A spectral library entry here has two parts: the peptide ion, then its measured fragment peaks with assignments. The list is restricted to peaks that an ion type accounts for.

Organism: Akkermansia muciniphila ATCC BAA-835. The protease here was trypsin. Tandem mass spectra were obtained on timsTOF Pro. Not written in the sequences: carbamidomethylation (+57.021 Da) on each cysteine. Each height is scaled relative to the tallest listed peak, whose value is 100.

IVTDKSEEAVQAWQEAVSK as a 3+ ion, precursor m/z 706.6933
- 228.135 -> I=16 internal-VQ
- 234.143 -> I=10 y2+
- 404.250 -> I=13 y4+
- 515.226 -> I=9 internal-AWQE
- 523.764 -> I=15 y9++
- 533.293 -> I=19 y5+
- 636.322 -> I=11 b12++
- 636.824 -> I=15 b12++ isotope
- 661.350 -> I=39 y6+
- 830.401 -> I=9 y7-NH3+
- 847.432 -> I=21 y7+
- 902.440 -> I=10 b8+
- 918.470 -> I=74 y8+
- 973.481 -> I=100 b9+
- 1028.508 -> I=45 y9-H2O+
- 1046.534 -> I=20 y9+
- 1072.550 -> I=36 b10+
- 1200.608 -> I=50 b11+
- 1888.879 -> I=11 y17-NH3+
- 1905.913 -> I=71 y17+
How sure: 0.99

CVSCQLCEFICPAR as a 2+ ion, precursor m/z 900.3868
- 232.111 -> I=4 a2+
- 260.106 -> I=4 b2+
- 343.209 -> I=10 y3+
- 347.140 -> I=4 b3+
- 489.157 -> I=2 b4-H2O+
- 503.239 -> I=28 y4+
- 507.168 -> I=6 b4+
- 616.318 -> I=10 y5+
- 618.193 -> I=1 b5-NH3+
- 635.225 -> I=6 b5+
- 718.812 -> I=1 y11-NH3++
- 727.325 -> I=2 y11++
- 748.305 -> I=10 b6+
- 763.390 -> I=9 y6+
- 892.423 -> I=8 y7+
- 908.338 -> I=1 b7+
- 1052.465 -> I=9 y8+
- 1165.546 -> I=2 y9+
- 1184.437 -> I=2 b9+
- 1297.542 -> I=2 b10+
- 1799.765 -> I=100 parent+
How sure: 0.99

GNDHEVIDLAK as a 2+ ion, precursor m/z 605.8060
- 287.101 -> I=1 b3+
- 331.235 -> I=7 y3+
- 382.134 -> I=1 internal-DHE
- 396.161 -> I=3 a4+
- 407.128 -> I=1 b4-NH3+
- 424.156 -> I=3 b4+
- 446.255 -> I=3 y4+
- 462.761 -> I=1 y8++
- 520.272 -> I=2 y9++
- 525.205 -> I=1 a5+
- 553.199 -> I=7 b5+
- 559.344 -> I=4 y5+
- 596.798 -> I=2 parent-H2O++
- 624.270 -> I=2 a6+
- 652.265 -> I=5 b6+
- 658.409 -> I=5 y6+
- 737.354 -> I=1 a7+
- 765.353 -> I=2 b7+
- 787.451 -> I=3 y7+
- 862.359 -> I=2 b8-H2O+
- 880.376 -> I=11 b8+
- 924.516 -> I=4 y8+
- 993.469 -> I=1 b9+
- 1064.495 -> I=2 b10+
- 1210.604 -> I=100 parent+
How sure: 0.99